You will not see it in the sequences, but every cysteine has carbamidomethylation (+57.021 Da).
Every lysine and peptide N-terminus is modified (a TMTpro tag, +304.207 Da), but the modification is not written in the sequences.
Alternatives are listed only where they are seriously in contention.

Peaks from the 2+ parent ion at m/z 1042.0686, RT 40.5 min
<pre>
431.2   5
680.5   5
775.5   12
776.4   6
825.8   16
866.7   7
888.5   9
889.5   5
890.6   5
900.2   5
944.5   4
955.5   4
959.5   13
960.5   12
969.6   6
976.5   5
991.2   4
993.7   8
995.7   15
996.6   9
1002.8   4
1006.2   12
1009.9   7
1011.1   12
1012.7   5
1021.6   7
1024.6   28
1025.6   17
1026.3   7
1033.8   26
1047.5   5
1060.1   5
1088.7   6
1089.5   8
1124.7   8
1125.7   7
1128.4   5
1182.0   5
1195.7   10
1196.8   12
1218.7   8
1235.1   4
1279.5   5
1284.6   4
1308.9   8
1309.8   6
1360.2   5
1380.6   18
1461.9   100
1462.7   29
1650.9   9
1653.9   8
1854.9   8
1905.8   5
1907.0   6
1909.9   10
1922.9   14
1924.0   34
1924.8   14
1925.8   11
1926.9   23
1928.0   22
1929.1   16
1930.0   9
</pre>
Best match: EKEEALSQEQQR
Conf.: fairly confident
Runners-up: none
Modifications: only the fixed ones; Calculated mass: 2082.1202 Da; Precursor mass error: +1.2 ppm; Bond coverage: 7 of 11; Order taken from the database: S7-E9, Q10-R12
Fragment annotation:
825.8: y11²⁺
995.7: b3
959.5: y8
775.5: y6
1195.7: b5
996.6: b3 13C
888.5: y7
1124.7: b4
1308.9: b6
866.7: b2
1125.7: b4 13C
1088.7: y9
776.4: y6 13C
1309.8: b6 13C
889.5: y7 13C
431.2: y3

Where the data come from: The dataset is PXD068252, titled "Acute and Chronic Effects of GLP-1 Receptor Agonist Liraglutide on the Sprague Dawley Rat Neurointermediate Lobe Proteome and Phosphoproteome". Species sampled: Rattus norvegicus. Conditions of this sample: material: neurointermediate lobe of pituitary; strain: Sprague Dawley; fraction: 12. Protein cleavage by trypsin. Measured on Orbitrap Fusion Lumos (CID). Fragment masses are of low resolution, good to about 0.5 m/z.